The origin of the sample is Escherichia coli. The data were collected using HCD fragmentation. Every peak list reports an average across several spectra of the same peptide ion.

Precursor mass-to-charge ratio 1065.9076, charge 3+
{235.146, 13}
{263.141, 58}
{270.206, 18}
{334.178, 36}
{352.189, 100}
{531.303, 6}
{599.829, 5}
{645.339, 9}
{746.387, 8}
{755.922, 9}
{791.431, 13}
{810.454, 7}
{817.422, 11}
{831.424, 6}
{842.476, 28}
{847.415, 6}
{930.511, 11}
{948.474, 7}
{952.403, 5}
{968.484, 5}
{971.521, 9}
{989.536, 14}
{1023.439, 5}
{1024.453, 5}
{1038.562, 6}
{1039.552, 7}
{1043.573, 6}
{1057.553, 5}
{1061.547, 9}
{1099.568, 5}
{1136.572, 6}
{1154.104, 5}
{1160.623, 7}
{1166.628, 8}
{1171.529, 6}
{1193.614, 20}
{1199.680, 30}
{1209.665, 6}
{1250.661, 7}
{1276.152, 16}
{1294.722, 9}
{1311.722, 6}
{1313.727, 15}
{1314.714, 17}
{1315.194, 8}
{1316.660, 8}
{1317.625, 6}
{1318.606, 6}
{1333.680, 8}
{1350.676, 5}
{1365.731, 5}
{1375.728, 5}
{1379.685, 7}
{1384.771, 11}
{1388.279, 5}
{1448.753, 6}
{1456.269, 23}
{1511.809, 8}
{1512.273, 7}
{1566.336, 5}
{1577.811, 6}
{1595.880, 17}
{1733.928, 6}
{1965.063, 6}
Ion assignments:
y8+: 842.476
y9+: 989.536
y11+: 1199.680
y12+: 1313.727
y12+ isotope: 1314.714
b26++: 1375.728
y13+: 1384.771
Peptide call: SSTN(deam)IEQVMPVKLAQALANPLFPALDSALR - 0.55 or SSTNIEQVMPVKLAQALAN(deam)PLFPALDSALR - 0.05 or anything else - 0.40